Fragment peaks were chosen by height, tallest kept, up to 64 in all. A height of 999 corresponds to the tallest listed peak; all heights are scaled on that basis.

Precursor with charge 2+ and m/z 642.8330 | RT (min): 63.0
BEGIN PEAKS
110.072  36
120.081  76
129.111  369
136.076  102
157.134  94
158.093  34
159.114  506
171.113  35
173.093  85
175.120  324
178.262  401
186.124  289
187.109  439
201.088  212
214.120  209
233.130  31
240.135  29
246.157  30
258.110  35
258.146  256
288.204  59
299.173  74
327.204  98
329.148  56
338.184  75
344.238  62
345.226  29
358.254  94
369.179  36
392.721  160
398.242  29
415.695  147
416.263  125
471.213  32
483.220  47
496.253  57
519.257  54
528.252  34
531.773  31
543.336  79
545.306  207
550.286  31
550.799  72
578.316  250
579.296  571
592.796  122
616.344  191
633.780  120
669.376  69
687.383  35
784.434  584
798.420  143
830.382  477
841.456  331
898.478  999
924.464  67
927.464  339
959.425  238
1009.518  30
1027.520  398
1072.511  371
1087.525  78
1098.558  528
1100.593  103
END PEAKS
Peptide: SVAEGGPAAEAGLR 99%
Modified residues: none
Calculated mass: 1283.6470 Da
Error: +3.5 ppm
Bond coverage: 12 of 13
Protein match: Probable serine protease protein (RHE_CH01273, Q2KAQ8)
Location: 225-238
Organism: Rhizobium etli
Measured neutral mass: 1283.651 Da
Peptide ends: one end was not made by the enzyme
Residues whose order the peaks leave open: S1-V2
Marked peaks: {"y(1)": 175.120, "y(2)": 288.204, "y(3)": 345.226, "y(4)": 416.263, "y(5)": 545.306, "y(6)": 616.344, "y(7)": 687.383, "y(8)": 784.434, "y(8)++": 392.721, "y(9)": 841.456, "y(10)": 898.478, "y(11)": 1027.520, "y(12)": 1098.558, "b(2)": 187.109, "b(3)": 258.146, "y(1)-NH3": 158.093, "y(7)-H2O": 669.376, "y(11)-H2O": 1009.518, "b(3)-H2O": 240.135, "b(4)-H2O": 369.179, "b(6)-H2O": 483.220, "a(2)": 159.114, "internal VA": 171.113, "internal AE-CO": 173.093, "internal AE": 201.088, "internal AEG": 258.110, "internal AEAG": 329.148}

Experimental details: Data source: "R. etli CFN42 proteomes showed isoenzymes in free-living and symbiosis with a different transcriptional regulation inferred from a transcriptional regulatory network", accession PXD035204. Source species: Rhizobium etli CFN 42. Recorded for this sample: strain: CFN42; material: bacteroids from root nodules; setting: symbiosis with Phaseolus vulgaris; time: 18 days post-inoculation. The digesting enzyme was trypsin. Measured on LTQ (HCD).